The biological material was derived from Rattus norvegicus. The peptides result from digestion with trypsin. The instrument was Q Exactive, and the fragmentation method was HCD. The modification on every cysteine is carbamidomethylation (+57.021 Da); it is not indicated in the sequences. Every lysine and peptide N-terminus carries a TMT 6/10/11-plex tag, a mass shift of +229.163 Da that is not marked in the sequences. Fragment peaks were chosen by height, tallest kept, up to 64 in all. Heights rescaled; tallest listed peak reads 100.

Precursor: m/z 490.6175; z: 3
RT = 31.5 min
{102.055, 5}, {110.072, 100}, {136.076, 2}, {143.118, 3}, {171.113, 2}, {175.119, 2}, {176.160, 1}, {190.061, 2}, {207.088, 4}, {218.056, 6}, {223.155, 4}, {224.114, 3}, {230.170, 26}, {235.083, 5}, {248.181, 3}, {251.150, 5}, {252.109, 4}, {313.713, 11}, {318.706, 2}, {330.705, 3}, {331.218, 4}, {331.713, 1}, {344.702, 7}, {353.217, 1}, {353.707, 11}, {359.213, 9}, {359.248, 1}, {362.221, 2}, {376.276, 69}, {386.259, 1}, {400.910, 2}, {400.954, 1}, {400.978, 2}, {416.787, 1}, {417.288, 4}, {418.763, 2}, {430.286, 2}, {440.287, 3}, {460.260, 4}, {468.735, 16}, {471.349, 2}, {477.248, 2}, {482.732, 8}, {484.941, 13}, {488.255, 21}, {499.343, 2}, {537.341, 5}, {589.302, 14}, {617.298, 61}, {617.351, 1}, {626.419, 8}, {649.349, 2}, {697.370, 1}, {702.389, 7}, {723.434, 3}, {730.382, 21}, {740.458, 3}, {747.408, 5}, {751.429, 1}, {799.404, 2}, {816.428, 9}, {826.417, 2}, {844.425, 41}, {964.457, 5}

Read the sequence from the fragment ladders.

Charge 3+ and m/z 490.6175 put the neutral mass of the precursor at 1468.831 Da.

y ions read from the C-terminal end; the starting point is water plus a proton (19.018):
y1 376.276: +357.258 = K(+229.16)
y3 626.419: +250.143 = perhaps H + L/I (order unknown)
y4 740.458: +114.039 = N
From: last y ion; to: whole peptide (MH+); difference: 729.38 = a stretch that the mass alone does not identify

Stepping through the b ions from the N-terminus, beginning from a proton (1.007):
b1 359.213: +358.206 = E with the terminal +229.16
b2 488.255: +129.042 = E
b3 617.298: +129.043 = E
b4 730.382: +113.084 = L/I
b5 844.425: +114.043 = N
Gap from the last b ion to MH+ - H2O: 607.40 = a stretch that the mass alone does not identify

So far the sequence reads EEELN(250.143 Da)K, with masses in place of the unread parts. L stands for leucine or isoleucine, which have the same mass.

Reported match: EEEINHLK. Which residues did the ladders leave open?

250.143 Da is HL, whose residues add up to 250.143.
The peptide's calculated mass is 1468.829 Da.

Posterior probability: 98%
Fragment annotation:
m/z 110.072: immonium H
m/z 376.276: y_1
m/z 617.298: b_3
m/z 844.425: b_5
m/z 230.170: intact tag
m/z 730.382: b_4
m/z 488.255: b_2
m/z 589.302: a_3
m/z 484.941: precursor-NH3+++
m/z 313.713: y_3++
m/z 359.213: b_1
m/z 816.428: a_5
m/z 482.732: b_6-NH3++
m/z 626.419: y_3
m/z 702.389: a_4
m/z 251.150: int(HL)
m/z 964.457: b_6-NH3
m/z 102.055: immonium E
m/z 223.155: int(HL-CO)
m/z 460.260: a_2
m/z 331.218: a_1
m/z 252.109: int(NH)
m/z 740.458: y_4
m/z 224.114: int(NH-CO)
m/z 723.434: y_4-NH3
m/z 418.763: y_5-NH3++
m/z 362.221: y_4-NH3++
m/z 471.349: y_2-H2O
m/z 826.417: b_5-H2O
m/z 359.248: y_1-NH3